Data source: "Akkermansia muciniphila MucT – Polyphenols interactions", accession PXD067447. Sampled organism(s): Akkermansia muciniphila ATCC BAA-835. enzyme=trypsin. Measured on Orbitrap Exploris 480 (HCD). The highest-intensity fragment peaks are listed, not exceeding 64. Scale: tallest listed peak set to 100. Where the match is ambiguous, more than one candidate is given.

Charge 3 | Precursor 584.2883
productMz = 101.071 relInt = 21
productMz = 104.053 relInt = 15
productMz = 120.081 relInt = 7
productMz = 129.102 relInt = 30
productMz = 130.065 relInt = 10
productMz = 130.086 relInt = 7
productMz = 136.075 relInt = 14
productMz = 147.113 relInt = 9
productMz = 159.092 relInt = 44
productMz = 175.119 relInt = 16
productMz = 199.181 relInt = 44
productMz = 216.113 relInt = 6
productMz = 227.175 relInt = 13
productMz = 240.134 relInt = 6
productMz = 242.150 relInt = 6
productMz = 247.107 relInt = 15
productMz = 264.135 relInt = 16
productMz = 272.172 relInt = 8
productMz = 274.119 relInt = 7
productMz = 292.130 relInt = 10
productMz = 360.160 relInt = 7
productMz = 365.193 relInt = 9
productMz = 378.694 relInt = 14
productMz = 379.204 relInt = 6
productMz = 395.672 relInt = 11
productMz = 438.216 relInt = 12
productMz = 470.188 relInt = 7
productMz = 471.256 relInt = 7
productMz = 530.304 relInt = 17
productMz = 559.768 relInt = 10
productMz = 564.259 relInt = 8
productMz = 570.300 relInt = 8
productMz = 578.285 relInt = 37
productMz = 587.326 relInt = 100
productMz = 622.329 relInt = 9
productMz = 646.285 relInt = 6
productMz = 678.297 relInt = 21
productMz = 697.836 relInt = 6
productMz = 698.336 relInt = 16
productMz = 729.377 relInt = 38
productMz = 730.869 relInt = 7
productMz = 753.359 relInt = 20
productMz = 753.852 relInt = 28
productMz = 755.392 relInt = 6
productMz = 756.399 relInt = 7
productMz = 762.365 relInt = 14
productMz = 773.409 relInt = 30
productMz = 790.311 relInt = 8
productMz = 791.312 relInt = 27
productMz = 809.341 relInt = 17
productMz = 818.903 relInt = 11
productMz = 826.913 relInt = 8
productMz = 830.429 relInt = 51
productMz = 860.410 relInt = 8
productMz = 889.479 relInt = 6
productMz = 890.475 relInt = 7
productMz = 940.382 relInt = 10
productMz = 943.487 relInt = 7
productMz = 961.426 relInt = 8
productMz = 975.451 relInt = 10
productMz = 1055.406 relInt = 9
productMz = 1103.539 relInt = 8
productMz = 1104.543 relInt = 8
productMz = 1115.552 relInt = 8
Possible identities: {"QYSEKGDIGWGNQIR": "near certain, 99%"}
Molecular formula: C76H115N23O25; Calculated monoisotopic mass: 1749.8434 Da; Backbone bonds with an ion: 8 of 14; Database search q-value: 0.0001; Organism: Akkermansia muciniphila; Neutral mass: 1749.843 Da; Residues the ladder does not order: Q1-Y2, S3-E4, G6-I8, N12-I14
Peak labels: a1 = 101.07 | imm Y = 136.08 | imm W = 159.09 | y1 = 175.12 | QI internal = 242.15 | a2 = 264.14 | b2-H2O = 274.12 | b2 = 292.13 | y6-NH3++ = 378.69 | b7-H2O++ = 395.67 | y4 = 530.30 | y5-NH3 = 570.30 | precursor-H2O+++ = 578.29 | y5 = 587.33 | y11++ = 622.33 | y6 = 773.41 | b7-NH3 = 791.31 | y7 = 830.43 | b9-NH3 = 961.43 | y10 = 1115.55
Probable co-eluting peptide: LLQYQKDMPEENIK (3+, m/z 583.64): y1 = 147.11 | b2 = 227.18 | y6 = 729.38 | b7 = 889.48 | y8 = 975.45 | y9 = 1103.54